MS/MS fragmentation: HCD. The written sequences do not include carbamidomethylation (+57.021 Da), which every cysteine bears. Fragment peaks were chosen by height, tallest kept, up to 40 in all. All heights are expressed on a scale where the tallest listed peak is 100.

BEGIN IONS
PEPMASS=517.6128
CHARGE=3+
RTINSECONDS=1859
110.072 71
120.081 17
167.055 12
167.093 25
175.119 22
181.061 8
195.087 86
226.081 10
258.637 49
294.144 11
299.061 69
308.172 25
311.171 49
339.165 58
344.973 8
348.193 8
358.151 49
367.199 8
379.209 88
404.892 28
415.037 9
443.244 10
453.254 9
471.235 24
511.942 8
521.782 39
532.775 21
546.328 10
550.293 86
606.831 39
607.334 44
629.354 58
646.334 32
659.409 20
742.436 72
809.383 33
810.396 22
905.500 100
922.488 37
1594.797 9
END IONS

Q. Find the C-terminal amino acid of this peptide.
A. The residue is arginine (R).

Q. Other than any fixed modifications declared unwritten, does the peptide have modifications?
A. Yes. On the peptide: cyclisation to pyroglutamate on the N-terminus.

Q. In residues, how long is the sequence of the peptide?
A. The peptide is 13 residues long.

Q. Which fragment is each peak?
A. immonium H (110.072), immonium F (120.081), internal GH-CO (167.093), y1 (175.119), internal GH (195.087), b2 (226.081), y4 2+ (258.637), internal LGH (308.172), a3 (311.171), b3 (339.165), internal GHY (358.151), y3 (379.209), y10 3+ (404.892), y7 2+ (453.254), internal LGHY (471.235), p-NH3 3+ (511.942), y8 2+ (521.782), y9 2+ (550.293), y10 2+ (606.831), y10 2+ 13C (607.334), y5 (629.354), b6 (646.334), y6 (742.436), y7 (905.500), b8 (922.488)

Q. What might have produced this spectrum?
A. [Gln->pyro-Glu]-QNLLGHYLIHGFR
Probability correct: 99%